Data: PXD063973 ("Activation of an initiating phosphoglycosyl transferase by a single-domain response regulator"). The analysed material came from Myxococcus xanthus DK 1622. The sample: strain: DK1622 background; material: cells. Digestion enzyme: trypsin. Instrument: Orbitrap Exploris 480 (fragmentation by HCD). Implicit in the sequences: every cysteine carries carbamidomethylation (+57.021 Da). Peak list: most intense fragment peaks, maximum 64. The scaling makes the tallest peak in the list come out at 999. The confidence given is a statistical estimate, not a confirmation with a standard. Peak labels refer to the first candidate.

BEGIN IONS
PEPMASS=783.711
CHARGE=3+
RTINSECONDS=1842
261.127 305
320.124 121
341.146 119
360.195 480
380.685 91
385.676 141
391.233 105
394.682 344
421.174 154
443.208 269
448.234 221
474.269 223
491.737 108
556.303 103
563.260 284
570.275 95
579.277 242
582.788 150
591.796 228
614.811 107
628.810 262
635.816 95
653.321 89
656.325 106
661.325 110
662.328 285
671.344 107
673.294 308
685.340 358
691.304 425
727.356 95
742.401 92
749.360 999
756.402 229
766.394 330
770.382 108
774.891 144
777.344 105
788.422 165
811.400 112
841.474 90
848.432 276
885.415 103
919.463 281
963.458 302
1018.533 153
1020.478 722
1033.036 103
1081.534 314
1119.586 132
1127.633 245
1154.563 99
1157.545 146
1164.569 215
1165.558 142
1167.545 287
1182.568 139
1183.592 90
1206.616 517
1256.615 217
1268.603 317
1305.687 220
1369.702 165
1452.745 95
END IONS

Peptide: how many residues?
It has 24 residues.

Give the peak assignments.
[(749.360, "y7"), (1020.478, "y10"), (691.304, "b8"), (1268.603, "y12"), (1081.534, "b12"), (673.294, "b8-H2O"), (261.127, "b2"), (963.458, "y9"), (1167.545, "y11"), (662.328, "y6"), (563.260, "y5"), (848.432, "y8"), (448.234, "y4"), (1164.569, "b13-H2O"), (421.174, "internal TFGD"), (1182.568, "b13"), (320.124, "internal FGD"), (391.233, "internal PPPV"), (885.415, "b10")]

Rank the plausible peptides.
YPSAGAGSPPPVTFGDVSVDMAAR
Estimated confidence: fairly confident, 95%
Competing matches: none
Probable co-eluting peptide: M[Oxidation]LVSTVMSNIGLER (2+, m/z 783.40): b3 360.195, y4 474.269, y7 788.422, y8 919.463, y9 1018.533, y10 1119.586, y11 1206.616, y12 1305.687